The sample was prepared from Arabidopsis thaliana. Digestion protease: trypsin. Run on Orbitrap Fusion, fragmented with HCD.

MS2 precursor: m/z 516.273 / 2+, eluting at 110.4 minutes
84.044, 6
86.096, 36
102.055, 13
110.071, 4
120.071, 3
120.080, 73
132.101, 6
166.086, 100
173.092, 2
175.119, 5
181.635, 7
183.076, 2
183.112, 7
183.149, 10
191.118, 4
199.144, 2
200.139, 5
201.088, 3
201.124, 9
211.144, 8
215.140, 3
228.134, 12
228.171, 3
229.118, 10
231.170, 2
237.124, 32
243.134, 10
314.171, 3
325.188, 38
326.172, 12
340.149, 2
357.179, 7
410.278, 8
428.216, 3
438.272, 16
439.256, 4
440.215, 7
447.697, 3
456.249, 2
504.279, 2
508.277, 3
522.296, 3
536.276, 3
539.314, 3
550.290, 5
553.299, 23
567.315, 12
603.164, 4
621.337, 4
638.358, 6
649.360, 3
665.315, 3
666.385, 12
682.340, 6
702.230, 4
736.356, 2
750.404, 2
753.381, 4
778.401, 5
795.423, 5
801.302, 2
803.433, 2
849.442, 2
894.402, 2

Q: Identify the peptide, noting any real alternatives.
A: IDPLNLEAF (firm)

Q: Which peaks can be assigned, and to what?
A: y1+ = 166.09, y2+ = 237.12, y7+ = 803.43, b2+ = 229.12, b3+ = 326.17, b4+ = 439.26, b5+ = 553.30, b6+ = 666.39, b7+ = 795.42, b5-NH3+ = 536.28, b6-NH3+ = 649.36, b7-NH3+ = 778.40, b8-NH3+ = 849.44, a2+ = 201.12, internal EA-CO = 173.09, internal EA-H2O = 183.08, internal PL-CO = 183.15, internal LN-CO = 200.14, internal EA = 201.09, internal PL = 211.14, internal LE-CO = 215.14, internal LN = 228.13, internal LE = 243.13, internal LEA = 314.17, internal PLN = 325.19, internal NLE = 357.18, internal NLEA = 428.22, internal PLNL = 438.27, internal DPLN = 440.22, internal PLNLE = 567.32, immonium E-H2O = 84.04, immonium L/I = 86.10, immonium E = 102.06, immonium F = 120.08

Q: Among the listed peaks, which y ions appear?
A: y1, y2 and y7.

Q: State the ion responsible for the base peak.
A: At m/z 166.086: y1+, corresponding to the last residue (F), charge 1+.